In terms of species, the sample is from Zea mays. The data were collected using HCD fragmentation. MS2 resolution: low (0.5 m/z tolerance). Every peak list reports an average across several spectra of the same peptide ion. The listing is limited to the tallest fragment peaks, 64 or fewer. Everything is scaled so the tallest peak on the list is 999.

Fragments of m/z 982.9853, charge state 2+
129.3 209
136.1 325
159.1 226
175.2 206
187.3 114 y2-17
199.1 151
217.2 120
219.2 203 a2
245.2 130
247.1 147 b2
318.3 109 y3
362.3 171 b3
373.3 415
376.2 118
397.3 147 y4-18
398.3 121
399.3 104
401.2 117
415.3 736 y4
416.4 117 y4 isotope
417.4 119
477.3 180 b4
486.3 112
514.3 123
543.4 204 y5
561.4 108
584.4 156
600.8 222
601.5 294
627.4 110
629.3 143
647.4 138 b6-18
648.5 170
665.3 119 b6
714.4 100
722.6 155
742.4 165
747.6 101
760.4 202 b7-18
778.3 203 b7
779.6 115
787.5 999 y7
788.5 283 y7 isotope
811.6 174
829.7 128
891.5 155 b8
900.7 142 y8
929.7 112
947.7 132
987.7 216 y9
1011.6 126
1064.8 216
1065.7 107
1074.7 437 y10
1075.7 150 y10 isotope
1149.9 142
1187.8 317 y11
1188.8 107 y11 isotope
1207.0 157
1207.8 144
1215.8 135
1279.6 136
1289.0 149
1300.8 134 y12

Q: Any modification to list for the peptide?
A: No modifications to list.

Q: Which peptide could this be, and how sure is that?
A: DMDDSTLLSSIPFKPNGK (almost certain)

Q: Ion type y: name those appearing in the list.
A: y3, y4, y5, y7, y8, y9, y10, y11 and y12.

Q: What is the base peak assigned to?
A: The annotation at m/z 787.5 is y7, which stands for the last 7 residues (PFKPNGK), charge 1+.

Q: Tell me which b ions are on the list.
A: b2, b3, b4, b6, b7 and b8.